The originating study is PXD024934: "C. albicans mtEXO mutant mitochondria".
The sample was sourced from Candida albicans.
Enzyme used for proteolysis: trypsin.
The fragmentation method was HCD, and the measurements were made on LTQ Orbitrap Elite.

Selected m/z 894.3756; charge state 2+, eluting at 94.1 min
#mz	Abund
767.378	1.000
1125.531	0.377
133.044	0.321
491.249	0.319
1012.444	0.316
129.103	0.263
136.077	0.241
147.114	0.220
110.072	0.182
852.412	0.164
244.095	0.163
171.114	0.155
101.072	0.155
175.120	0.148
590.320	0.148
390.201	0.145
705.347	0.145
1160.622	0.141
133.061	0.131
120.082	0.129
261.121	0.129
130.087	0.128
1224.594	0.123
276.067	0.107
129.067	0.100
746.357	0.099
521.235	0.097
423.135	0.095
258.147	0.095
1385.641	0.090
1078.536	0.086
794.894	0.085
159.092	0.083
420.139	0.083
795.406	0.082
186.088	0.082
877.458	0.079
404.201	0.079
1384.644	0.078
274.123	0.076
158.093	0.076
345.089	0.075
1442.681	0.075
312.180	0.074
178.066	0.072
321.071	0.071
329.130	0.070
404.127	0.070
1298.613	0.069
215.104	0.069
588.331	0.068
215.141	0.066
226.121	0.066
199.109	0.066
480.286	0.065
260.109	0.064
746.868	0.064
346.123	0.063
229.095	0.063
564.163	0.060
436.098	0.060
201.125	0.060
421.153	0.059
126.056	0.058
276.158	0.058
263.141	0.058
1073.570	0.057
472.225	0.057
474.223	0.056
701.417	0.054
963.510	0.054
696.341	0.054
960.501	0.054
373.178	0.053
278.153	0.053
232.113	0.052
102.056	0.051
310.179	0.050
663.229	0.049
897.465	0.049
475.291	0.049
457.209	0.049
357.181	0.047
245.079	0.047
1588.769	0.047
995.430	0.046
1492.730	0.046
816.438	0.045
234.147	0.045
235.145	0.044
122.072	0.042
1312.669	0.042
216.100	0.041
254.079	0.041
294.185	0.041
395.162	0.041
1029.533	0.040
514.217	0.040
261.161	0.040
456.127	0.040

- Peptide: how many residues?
  15 amino acid residues.

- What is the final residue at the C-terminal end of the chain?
  K = lysine.

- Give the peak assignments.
  101.072 → a2+
102.056 → imm(E)
120.082 → imm(F)
129.067 → b2+
129.103 → y1-H2O+
130.087 → y1-NH3+
133.044 → imm(C(cam))
147.114 → y1+
216.100 → a3+
244.095 → b3+
258.147 → y2-H2O+
276.158 → y2+
373.178 → y3-NH3+
390.201 → y3+
404.127 → b4+
420.139 → int. C(+57.02)C(+57.02)V
423.135 → int. C(+57.02)FD
436.098 → int. DC(+57.02)C(+57.02)
474.223 → y4-NH3+
491.249 → y4+
564.163 → b5+
590.320 → y5+
663.229 → b6+
705.347 → y6+
852.412 → y7+
995.430 → y8-NH3+
1012.444 → y8+
1125.531 → y9+
1224.594 → y10+
1384.644 → y11+
1385.641 → y11+ iso1

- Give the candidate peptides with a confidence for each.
  GADC(+57.02)C(+57.02)VLC(+57.02)FDVTNEK, near certain

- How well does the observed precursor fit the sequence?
  The m/z should be 894.3735 in theory, so the error is +2.4 ppm.